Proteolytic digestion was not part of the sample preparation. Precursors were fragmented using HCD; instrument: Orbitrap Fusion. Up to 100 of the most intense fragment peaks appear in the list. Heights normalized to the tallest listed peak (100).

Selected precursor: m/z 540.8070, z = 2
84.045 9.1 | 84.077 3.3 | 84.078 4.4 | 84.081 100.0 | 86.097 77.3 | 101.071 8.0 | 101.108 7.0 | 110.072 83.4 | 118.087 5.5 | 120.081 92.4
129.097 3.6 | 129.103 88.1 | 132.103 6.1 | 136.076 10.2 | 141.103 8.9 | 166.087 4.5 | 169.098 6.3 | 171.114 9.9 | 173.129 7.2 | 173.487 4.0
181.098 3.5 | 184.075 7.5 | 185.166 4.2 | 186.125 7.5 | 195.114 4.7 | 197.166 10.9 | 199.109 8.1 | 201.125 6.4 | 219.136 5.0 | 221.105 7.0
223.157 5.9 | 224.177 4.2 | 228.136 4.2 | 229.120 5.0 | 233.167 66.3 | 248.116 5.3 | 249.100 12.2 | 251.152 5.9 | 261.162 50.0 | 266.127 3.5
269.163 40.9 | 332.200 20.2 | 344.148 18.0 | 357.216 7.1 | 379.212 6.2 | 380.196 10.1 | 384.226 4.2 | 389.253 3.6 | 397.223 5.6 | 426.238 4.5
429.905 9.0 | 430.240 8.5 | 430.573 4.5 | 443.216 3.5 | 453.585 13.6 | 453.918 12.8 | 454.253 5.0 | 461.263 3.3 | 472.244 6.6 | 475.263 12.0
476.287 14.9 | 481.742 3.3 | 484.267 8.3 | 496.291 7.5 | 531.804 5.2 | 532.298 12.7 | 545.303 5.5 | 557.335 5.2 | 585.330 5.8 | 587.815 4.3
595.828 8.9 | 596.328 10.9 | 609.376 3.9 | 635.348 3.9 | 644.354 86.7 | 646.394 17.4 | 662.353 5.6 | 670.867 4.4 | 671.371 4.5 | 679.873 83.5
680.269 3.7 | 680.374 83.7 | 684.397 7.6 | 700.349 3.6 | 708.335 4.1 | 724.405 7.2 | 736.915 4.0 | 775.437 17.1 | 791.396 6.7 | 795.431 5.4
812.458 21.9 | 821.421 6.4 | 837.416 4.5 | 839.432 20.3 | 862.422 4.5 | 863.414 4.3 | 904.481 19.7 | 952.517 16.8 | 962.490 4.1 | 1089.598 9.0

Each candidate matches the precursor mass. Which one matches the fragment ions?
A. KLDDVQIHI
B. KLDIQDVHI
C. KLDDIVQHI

Answer: C
The counts of b and y ions that match are 10 for A, 8 for B and 14 for C.

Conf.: 0.99
Interpreted peaks:
132.103: y1
269.163: y2
397.223: y3
496.291: y4
609.376: y5
724.405: y6
839.432: y7
952.517: y8
357.216: b3
472.244: b4
585.330: b5
684.397: b6
812.458: b7
475.263: b8++
251.152: y2-H2O
379.212: y3-H2O
380.196: y3-NH3
821.421: y7-H2O
224.177: b2-H2O
795.431: b7-NH3
101.108: a1
557.335: a5
531.804: precursor-H2O++
532.298: precursor-NH3++
344.148: int LDD
443.216: int DDIV
84.045: Q-NH3 immonium
84.081: K-NH3 immonium
86.097: L/I immonium
101.071: Q immonium
110.072: H immonium